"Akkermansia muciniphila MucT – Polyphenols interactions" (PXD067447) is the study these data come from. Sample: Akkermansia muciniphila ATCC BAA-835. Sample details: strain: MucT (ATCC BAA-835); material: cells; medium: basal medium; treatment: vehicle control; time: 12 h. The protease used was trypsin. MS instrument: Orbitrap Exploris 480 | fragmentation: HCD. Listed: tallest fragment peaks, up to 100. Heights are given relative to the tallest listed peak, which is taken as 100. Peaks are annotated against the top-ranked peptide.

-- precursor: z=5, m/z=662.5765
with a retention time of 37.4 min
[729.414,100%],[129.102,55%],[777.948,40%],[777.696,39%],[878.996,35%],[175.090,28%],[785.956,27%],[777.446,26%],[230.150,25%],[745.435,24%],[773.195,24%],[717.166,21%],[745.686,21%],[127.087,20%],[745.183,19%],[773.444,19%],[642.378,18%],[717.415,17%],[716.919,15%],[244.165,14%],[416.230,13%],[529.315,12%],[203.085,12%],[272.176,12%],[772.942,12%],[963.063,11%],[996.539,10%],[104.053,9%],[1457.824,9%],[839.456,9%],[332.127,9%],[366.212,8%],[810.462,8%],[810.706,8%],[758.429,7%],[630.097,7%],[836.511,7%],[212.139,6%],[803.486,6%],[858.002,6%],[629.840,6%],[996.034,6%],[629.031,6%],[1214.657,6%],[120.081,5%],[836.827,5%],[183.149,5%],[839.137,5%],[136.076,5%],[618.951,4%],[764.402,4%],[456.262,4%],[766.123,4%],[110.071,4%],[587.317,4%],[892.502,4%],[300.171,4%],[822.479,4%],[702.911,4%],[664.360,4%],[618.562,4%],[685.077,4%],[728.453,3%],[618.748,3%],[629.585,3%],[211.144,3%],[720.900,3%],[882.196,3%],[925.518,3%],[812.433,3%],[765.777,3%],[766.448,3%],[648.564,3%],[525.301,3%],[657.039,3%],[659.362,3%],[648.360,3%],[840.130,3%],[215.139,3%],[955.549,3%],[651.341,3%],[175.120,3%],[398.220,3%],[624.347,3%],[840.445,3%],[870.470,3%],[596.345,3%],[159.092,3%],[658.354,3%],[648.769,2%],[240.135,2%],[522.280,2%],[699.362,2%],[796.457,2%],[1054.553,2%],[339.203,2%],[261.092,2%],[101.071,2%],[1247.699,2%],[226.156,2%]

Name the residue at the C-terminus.
R (arginine).

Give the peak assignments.
175.120: y1
366.212: y6^2
587.317: y10^2
758.429: y13^2
822.479: y14^2
858.002: y15^2
963.063: y17^2
642.378: y17^3
685.077: y18^3
765.777: y20^3
803.486: y21^3
836.511: y22^3
882.196: y23^3
955.549: y25^3
203.085: b2
332.127: b3
175.090: a2
104.053: Imm-M
110.071: Imm-H
136.076: Imm-Y

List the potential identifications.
{"AMELGYHVLLEKPIAKTLKEALELRDTAR": "99%"}
Probably co-isolated: TKWIPLQNLKLEMFPK (3+), giving b2 230.150, y2 244.165, b3 416.230, b4 529.315, y6 764.402, y7 892.502, y12 1457.824